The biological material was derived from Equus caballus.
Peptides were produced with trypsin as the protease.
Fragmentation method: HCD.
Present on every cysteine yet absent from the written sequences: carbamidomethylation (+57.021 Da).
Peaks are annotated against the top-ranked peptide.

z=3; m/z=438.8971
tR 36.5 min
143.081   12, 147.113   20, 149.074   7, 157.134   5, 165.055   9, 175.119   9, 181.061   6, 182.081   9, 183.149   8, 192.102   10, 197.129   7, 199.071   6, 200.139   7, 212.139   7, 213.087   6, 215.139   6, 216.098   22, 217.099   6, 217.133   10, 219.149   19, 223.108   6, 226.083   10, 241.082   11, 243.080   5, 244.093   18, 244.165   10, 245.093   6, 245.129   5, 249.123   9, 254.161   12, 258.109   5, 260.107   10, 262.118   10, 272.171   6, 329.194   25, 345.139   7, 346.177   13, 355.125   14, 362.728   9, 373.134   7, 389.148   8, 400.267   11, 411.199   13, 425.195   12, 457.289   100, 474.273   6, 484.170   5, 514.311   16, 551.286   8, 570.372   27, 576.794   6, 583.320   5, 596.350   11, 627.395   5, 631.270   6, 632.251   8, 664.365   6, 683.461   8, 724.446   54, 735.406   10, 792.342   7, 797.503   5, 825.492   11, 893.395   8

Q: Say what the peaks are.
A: 147.11 = y1 | 243.08 = b2-NH3 | 260.11 = b2 | 355.13 = EEN-H2O internal | 373.13 = EEN internal | 389.15 = b3 | 457.29 = y4 | 570.37 = y5 | 583.32 = y10-H2O^2+ | 683.46 = y6 | 797.50 = y7

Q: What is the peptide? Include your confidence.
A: MQEENIIPRGK [90%]
Likely co-fragmented peptide: VFNETPINPRK, 3+, precursor 438.91. Ions: 400.27 = y3 | 514.31 = y4 | 627.40 = y5 | 724.45 = y6 | 825.49 = y7